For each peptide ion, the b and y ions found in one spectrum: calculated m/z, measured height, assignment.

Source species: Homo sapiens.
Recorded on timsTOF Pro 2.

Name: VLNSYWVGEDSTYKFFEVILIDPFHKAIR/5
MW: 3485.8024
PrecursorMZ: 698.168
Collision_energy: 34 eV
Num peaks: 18
312.701 64 y5++
327.203 21 b3
359.240 30 y3
434.761 100 y7++
487.335 42 y4
492.275 29 y8++
548.817 76 y9++
577.298 17 b5
605.359 6 y10++
624.394 20 y5
661.901 17 y11++
711.435 5 y12++
868.515 6 y7
968.959 28 b16++
983.542 30 y8
1096.626 26 y9
1209.710 21 y10
1250.569 27 b11

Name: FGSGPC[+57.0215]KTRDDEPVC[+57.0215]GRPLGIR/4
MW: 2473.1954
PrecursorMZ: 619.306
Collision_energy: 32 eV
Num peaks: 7
349.151 100 b4
555.361 58 y5
562.821 35 y10++
611.269 32 b11++
627.343 54 y11++
684.856 97 y12++
835.377 13 b8

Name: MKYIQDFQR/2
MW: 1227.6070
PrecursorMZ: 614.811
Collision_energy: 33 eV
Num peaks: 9
260.143 100 b2
423.206 24 b3
450.246 50 y3
536.290 24 b4
565.273 45 y4
693.331 38 y5
806.416 83 y6
969.479 51 y7
1097.574 13 y8

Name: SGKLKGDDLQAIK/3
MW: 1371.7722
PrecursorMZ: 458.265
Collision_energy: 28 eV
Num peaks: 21
260.197 32 y2
331.234 100 y3
343.695 38 b7++
386.240 91 b4
401.209 35 b8++
401.719 40 y7++
457.751 55 b9++
459.293 89 y4
494.277 37 y9++
514.335 35 b5
521.780 86 b10++
557.299 72 b11++
571.356 18 b6
572.377 74 y5
614.867 78 y11++
686.383 54 b7
687.404 85 y6
801.410 15 b8
802.430 15 y7
859.452 60 y8
914.494 58 b9